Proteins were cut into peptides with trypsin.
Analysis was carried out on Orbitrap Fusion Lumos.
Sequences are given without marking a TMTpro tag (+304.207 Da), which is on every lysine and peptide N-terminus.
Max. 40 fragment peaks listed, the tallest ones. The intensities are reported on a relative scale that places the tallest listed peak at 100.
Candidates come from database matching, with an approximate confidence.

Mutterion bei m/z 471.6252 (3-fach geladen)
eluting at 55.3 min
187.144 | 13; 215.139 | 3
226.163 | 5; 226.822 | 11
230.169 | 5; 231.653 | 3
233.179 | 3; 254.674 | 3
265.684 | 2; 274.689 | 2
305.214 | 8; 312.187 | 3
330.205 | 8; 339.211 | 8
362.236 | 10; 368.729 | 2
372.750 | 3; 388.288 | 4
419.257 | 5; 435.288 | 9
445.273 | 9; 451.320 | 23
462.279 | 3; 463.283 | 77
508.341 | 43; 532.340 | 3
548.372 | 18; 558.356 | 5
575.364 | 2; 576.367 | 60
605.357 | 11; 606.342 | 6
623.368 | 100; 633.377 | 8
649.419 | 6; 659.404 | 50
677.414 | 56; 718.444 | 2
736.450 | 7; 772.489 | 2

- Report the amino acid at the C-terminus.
  Lysine, symbol K.

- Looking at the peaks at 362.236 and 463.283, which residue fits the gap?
  Peak-to-peak difference 101.047; matches threonine (T), residue mass 101.048.

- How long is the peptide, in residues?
  A total of 8 residues.

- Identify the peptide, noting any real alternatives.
  GTITIN(deam)GK, probability 0.99

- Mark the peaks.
  * 623.368 = y3+
* 463.283 = b2+
* 576.367 = b3+
* 677.414 = b4+
* 659.404 = b4-H2O+
* 508.341 = y2+
* 451.320 = y1+
* 548.372 = a3+
* 187.144 = int(TI-CO)
* 605.357 = y3-H2O+
* 362.236 = b1+
* 435.288 = a2+
* 445.273 = b2-H2O+
* 305.214 = cleaved tag
* 736.450 = y4+
* 606.342 = y3-NH3+
* 649.419 = a4+
* 558.356 = b3-H2O+
* 419.257 = y5++
* 226.163 = y1++
* 254.674 = y2++
* 312.187 = y3++
* 215.139 = int(TI)
* 718.444 = y4-H2O+
* 772.489 = b5-H2O+
* 368.729 = y4++

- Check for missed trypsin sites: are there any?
  No missed sites.

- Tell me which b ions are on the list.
  b1, b2, b3 and b4.

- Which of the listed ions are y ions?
  y1, y2, y3, y4 and y5.